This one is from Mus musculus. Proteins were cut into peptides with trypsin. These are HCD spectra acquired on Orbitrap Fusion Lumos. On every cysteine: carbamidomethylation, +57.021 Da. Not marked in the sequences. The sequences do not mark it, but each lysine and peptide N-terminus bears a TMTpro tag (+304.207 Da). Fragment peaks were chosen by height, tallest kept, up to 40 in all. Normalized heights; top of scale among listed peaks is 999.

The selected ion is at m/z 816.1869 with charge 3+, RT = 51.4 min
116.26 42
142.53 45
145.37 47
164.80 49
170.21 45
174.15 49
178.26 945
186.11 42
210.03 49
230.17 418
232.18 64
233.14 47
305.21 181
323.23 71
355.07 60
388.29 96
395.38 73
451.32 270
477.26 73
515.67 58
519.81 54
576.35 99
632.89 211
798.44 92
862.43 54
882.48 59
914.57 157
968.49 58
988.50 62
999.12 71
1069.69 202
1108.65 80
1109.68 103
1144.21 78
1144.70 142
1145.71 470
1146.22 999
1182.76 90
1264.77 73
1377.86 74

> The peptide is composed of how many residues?
The peptide has 11 residues.

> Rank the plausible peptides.
#1 GDKELLIGKEK - near certain

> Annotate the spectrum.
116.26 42 ?
142.53 45 ?
145.37 47 ?
164.80 49 ?
170.21 45 ?
174.15 49 ?
178.26 945 ?
186.11 42 ?
210.03 49 ?
230.17 418 ?
232.18 64 ?
233.14 47 ?
305.21 181 cleaved tag
323.23 71 ?
355.07 60 ?
388.29 96 ?
395.38 73 ?
451.32 270 y1
477.26 73 b2
515.67 58 ?
519.81 54 b4++
576.35 99 b5++
632.89 211 b6++
798.44 92 ?
862.43 54 ?
882.48 59 ?
914.57 157 ?
968.49 58 ?
988.50 62 ?
999.12 71 ?
1069.69 202 y4
1108.65 80 ?
1109.68 103 ?
1144.21 78 ?
1144.70 142 ?
1145.71 470 ?
1146.22 999 ?
1182.76 90 y5
1264.77 73 b6
1377.86 74 b7